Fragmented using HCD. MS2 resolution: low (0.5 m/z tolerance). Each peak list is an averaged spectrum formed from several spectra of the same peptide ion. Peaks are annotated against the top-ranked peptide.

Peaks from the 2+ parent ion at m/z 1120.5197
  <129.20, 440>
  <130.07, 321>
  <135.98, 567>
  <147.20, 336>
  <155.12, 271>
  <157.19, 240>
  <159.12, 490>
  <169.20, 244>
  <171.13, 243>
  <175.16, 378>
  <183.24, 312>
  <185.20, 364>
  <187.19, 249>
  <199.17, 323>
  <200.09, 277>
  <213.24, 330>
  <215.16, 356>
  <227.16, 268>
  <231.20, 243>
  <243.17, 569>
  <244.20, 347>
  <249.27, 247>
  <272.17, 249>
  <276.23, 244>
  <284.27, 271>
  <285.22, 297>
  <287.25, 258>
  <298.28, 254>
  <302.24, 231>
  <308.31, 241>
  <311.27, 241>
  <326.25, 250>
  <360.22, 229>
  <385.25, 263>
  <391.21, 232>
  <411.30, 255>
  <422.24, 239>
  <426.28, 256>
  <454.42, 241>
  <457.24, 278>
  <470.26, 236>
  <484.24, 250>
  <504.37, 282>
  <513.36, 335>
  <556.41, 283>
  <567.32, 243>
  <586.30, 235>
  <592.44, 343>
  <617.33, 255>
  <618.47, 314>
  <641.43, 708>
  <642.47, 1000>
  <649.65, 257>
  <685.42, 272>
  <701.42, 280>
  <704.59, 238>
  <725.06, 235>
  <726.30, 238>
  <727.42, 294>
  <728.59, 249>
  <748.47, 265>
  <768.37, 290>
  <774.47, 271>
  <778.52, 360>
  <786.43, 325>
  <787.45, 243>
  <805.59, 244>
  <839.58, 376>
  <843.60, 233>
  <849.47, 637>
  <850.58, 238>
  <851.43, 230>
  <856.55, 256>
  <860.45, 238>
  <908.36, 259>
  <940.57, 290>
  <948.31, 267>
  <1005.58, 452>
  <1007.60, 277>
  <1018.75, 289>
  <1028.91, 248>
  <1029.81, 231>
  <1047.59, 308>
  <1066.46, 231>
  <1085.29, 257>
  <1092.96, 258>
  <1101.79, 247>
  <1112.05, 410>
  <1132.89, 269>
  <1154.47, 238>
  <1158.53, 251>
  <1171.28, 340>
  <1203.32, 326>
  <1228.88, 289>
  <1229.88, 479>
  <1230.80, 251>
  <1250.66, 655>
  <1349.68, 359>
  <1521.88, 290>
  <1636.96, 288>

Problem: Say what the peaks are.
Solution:
175.16 y1 +R
391.21 y3 +ES
504.37 y4 +L
618.47 y5 +N
778.52 y6 +C[Carbamidomethyl]
849.47 y7 +A
1005.58 y9 +GV
1250.66 y11 +MN
1349.68 y12 +V
1521.88 y14 +GD
243.17 b2 +LE
457.24 b4 +IT
157.19 y1-H2O
586.30 b5-H2O
701.42 b6-H2O
215.16 a2
748.47 a7
850.58 y7 iso1

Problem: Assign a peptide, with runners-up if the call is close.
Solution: LEITFDGDVMNGVAC[Carbamidomethyl]NLESR (prob. 99%)

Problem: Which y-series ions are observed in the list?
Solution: y1, y3, y4, y5, y6, y7, y9, y11, y12 and y14.

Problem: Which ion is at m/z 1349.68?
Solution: The peak at m/z 1349.68 is the ion y12, which here means the last 12 residues (VMNGVACNLESR), charge 1+.

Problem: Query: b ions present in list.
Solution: b2 and b4.